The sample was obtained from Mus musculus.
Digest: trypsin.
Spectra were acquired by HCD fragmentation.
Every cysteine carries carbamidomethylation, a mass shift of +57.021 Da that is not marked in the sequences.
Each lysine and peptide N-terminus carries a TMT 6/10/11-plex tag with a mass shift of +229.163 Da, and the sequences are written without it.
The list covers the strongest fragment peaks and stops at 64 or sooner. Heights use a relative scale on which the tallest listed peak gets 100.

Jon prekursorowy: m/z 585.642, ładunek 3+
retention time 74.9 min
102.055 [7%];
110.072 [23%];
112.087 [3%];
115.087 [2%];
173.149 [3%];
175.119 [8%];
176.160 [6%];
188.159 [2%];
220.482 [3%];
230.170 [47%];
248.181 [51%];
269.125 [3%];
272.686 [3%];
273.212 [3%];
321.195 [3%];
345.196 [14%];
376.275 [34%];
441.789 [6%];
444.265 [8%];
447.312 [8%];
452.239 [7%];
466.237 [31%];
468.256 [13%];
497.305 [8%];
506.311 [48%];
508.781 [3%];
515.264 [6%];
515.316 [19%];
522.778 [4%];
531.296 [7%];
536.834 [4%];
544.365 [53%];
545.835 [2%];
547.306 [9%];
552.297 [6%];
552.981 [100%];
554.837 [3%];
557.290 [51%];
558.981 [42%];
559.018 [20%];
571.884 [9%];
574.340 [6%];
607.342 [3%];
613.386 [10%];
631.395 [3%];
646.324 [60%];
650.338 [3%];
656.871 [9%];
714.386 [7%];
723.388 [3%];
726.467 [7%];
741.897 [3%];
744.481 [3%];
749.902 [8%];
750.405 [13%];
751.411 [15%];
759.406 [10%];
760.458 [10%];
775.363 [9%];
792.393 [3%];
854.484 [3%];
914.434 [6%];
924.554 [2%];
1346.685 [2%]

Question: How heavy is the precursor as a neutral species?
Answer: 1753.904 Da, which is the difference m/z − 1.00728 multiplied by 3.

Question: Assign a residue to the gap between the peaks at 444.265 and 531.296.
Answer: Here the gap is 87.031, a match for serine (S) with its residue mass of 87.032.

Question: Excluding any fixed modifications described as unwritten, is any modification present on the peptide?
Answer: Yes, as follows: phosphorylation on S8.

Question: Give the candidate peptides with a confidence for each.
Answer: DVSDERLS[Phospho]PAK (almost certain)

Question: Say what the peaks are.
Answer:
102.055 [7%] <immonium E>;
110.072 [23%] <?>;
112.087 [3%] <immonium R-NH3>;
115.087 [2%] <?>;
173.149 [3%] <?>;
175.119 [8%] <?>;
176.160 [6%] <?>;
188.159 [2%] <?>;
220.482 [3%] <?>;
230.170 [47%] <tag ion>;
248.181 [51%] <?>;
269.125 [3%] <?>;
272.686 [3%] <y3++>;
273.212 [3%] <?>;
321.195 [3%] <?>;
345.196 [14%] <b1>;
376.275 [34%] <y1>;
441.789 [6%] <y6-H3PO4++>;
444.265 [8%] <b2>;
447.312 [8%] <y2>;
452.239 [7%] <?>;
466.237 [31%] <b6++>;
468.256 [13%] <?>;
497.305 [8%] <?>;
506.311 [48%] <y7-H3PO4++>;
508.781 [3%] <?>;
515.264 [6%] <?>;
515.316 [19%] <?>;
522.778 [4%] <b7++>;
531.296 [7%] <b3>;
536.834 [4%] <?>;
544.365 [53%] <y3>;
545.835 [2%] <?>;
547.306 [9%] <?>;
552.297 [6%] <?>;
552.981 [100%] <p-H3PO4+++>;
554.837 [3%] <?>;
557.290 [51%] <b8-H3PO4++>;
558.981 [42%] <?>;
559.018 [20%] <?>;
571.884 [9%] <?>;
574.340 [6%] <?>;
607.342 [3%] <y9-H3PO4++>;
613.386 [10%] <y4-H3PO4>;
631.395 [3%] <?>;
646.324 [60%] <b4>;
650.338 [3%] <?>;
656.871 [9%] <y10-H3PO4++>;
714.386 [7%] <?>;
723.388 [3%] <?>;
726.467 [7%] <y5-H3PO4>;
741.897 [3%] <?>;
744.481 [3%] <?>;
749.902 [8%] <?>;
750.405 [13%] <?>;
751.411 [15%] <?>;
759.406 [10%] <?>;
760.458 [10%] <?>;
775.363 [9%] <b5>;
792.393 [3%] <?>;
854.484 [3%] <?>;
914.434 [6%] <b6-NH3>;
924.554 [2%] <?>;
1346.685 [2%] <?>

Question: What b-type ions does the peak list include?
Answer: b1, b2, b3, b4, b5, b6 and b7.

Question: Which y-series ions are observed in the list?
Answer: y1, y2 and y3.